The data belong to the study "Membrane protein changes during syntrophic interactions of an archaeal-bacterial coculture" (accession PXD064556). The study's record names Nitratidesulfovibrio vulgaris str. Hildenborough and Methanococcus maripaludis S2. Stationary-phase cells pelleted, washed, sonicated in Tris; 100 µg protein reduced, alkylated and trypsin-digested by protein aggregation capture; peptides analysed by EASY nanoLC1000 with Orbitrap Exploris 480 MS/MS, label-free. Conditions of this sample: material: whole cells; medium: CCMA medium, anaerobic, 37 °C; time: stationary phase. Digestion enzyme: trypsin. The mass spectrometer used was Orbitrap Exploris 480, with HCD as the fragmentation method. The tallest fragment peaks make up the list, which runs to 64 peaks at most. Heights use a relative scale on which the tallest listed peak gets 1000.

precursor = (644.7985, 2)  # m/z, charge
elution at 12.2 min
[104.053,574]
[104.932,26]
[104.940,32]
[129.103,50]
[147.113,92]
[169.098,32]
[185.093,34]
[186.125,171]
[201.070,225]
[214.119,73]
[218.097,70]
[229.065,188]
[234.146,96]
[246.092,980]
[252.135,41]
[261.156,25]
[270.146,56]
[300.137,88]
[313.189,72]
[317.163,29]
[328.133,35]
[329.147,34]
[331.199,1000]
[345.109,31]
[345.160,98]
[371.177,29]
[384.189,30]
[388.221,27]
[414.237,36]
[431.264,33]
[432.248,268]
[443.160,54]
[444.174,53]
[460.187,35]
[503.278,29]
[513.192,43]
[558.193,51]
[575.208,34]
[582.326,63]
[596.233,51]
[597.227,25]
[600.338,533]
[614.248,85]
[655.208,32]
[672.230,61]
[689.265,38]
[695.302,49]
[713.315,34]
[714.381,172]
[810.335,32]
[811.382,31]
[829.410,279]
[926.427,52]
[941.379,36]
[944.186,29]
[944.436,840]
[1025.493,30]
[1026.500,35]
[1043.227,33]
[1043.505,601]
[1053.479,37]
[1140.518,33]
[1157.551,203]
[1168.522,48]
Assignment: MNVDDNPATPSK
Estimated probability: 99%
Molecular formula: C52H85N15O21S | Share of listed intensity explained: 87% | Backbone bonds with an ion: 10 of 11 | Protein match: Thioredoxin (trx, Q72B01) | Location: 56-67 | Species: Nitratidesulfovibrio vulgaris | Measured neutral mass: 1287.582 Da | Residues whose order the peaks leave open: P7-A8
Ions assigned: 147.113 (y1), 234.146 (y2), 331.199 (y3), 432.248 (y4), 600.338 (y6), 714.381 (y7), 829.410 (y8), 944.436 (y9), 1043.505 (y10), 1157.551 (y11), 246.092 (b2), 345.160 (b3), 460.187 (b4), 689.265 (b6), 129.103 (y1-H2O), 313.189 (y3-H2O), 414.237 (y4-H2O), 582.326 (y6-H2O), 926.427 (y9-H2O), 1025.493 (y10-H2O), 1140.518 (y11-NH3), 229.065 (b2-NH3), 328.133 (b3-NH3), 443.160 (b4-NH3), 558.193 (b5-NH3), 672.230 (b6-NH3), 941.379 (b9-NH3), 218.097 (a2), 317.163 (a3), 169.098 (int(PA)), 185.093 (int(PS)), 186.125 (int(NV-CO)), 214.119 (int(NV)), 252.135 (int(PAT-H2O)), 270.146 (int(PAT)), 329.147 (int(NVD)), 384.189 (int(NPAT)), 444.174 (int(NVDD)), 104.053 (imm(M)), 1026.500 (y10-H2O+i)